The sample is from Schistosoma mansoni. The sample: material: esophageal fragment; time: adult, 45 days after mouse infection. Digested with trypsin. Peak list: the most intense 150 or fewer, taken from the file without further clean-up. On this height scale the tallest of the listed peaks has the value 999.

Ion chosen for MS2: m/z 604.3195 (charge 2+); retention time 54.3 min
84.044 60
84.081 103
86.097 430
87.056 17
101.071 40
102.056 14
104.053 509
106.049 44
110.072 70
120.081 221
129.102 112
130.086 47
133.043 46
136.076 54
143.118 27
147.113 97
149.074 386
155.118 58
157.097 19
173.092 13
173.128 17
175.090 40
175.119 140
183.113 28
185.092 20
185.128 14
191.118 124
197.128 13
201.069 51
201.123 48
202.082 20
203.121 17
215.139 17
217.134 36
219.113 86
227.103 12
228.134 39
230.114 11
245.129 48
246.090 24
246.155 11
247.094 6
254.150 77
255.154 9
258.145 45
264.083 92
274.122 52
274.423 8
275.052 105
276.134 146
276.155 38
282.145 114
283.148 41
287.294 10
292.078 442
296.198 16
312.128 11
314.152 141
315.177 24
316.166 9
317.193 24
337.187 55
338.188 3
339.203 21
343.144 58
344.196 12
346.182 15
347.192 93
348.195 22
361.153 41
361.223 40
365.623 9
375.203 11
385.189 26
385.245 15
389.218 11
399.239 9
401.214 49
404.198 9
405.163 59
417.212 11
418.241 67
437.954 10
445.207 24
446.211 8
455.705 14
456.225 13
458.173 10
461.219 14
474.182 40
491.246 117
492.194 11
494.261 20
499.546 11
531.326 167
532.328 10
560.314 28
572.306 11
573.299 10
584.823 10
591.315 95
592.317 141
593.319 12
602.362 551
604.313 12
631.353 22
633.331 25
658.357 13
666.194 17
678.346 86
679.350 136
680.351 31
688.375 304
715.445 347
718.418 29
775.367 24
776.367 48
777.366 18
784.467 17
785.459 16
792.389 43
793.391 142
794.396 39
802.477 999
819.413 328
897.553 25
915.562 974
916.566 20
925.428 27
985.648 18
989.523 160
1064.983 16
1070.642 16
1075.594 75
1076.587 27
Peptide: MC[+57.0215]LSIALTAAR picked at isotope +1 (prob. 90%)
Modified residues: carbamidomethylation on C2
Theoretical neutral mass: 1205.6260 Da
Order not shown by the fragments: none
Assigned peaks:
- y1, 175.119
- y2, 246.155
- y3, 317.193
- y4, 418.241
- y5, 531.326
- y6, 602.362
- y7, 715.445
- y8, 802.477
- y9, 915.562
- y10, 1075.594
- b2, 292.078
- b3, 405.163
- b4, 492.194
- y4-17, 401.214
- y8-18, 784.467
- y8-17, 785.459
- y9-18, 897.553
- b4-18, 474.182
- a2, 264.083
- int(TA), 173.092
- int(LS-28), 173.128
- int(LS-18), 183.113
- int(IA), 185.128
- int(LT-18), 197.128
- int(LS), 201.123
- int(LT), 215.139
- int(C[+57.0215]L), 274.122
- int(C[+57.0215]LS-18), 343.144
- int(C[+57.0215]LS), 361.153
- int(LSIA), 385.245
- immonium L/I, 86.097
- immonium M, 104.053
- immonium C(cam), 133.043
- y5 13C, 532.328
- y9 13C, 916.566
- y10 13C, 1076.587
Apparently also in the isolation window: AFGLMGATLNGR/2 at m/z 604.32, with b2 219.113, b3 276.134, y3 346.182, b4 389.218, y5 560.314, y6 631.353, y7 688.375, y8 819.413, y10 989.523